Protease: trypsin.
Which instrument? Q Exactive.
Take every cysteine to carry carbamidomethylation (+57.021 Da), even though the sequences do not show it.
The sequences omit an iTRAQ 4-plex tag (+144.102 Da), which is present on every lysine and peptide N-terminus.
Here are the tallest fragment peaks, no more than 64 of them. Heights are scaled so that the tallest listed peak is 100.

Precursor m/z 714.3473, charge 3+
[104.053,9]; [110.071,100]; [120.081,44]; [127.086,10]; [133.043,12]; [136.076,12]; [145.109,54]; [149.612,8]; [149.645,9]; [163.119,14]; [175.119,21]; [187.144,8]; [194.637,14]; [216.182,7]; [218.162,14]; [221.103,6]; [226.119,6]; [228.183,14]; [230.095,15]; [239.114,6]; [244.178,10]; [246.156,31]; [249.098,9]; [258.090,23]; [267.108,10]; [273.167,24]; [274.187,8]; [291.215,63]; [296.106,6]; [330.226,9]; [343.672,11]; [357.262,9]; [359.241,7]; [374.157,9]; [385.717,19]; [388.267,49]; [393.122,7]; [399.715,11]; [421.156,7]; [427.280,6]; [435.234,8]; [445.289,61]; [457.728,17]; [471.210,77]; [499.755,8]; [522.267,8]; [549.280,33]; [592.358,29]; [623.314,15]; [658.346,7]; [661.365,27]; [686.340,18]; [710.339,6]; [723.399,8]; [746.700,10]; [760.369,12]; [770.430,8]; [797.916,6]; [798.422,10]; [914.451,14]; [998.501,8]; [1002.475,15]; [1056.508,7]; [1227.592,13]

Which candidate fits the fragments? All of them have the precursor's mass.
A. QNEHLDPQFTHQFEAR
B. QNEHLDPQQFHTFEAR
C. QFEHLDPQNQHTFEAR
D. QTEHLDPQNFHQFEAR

C. Count of matched b and y ions: 4 for A, 6 for B, 13 for C and 4 for D.

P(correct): 0.99
Annotation:
| m/z | ion |
|---|---|
| 110.071 | immonium H |
| 145.109 | tag ion |
| 120.081 | immonium F |
| 549.280 | b3 |
| 246.156 | y2 |
| 273.167 | b1 |
| 175.119 | y1 |
| 686.340 | b4 |
| 457.728 | b6²⁺ |
| 623.314 | y5 |
| 1002.475 | y8 |
| 914.451 | b6 |
| 1227.592 | y10 |
| 760.369 | y6 |
| 343.672 | b4²⁺ |
| 522.267 | y4 |
| 658.346 | a4 |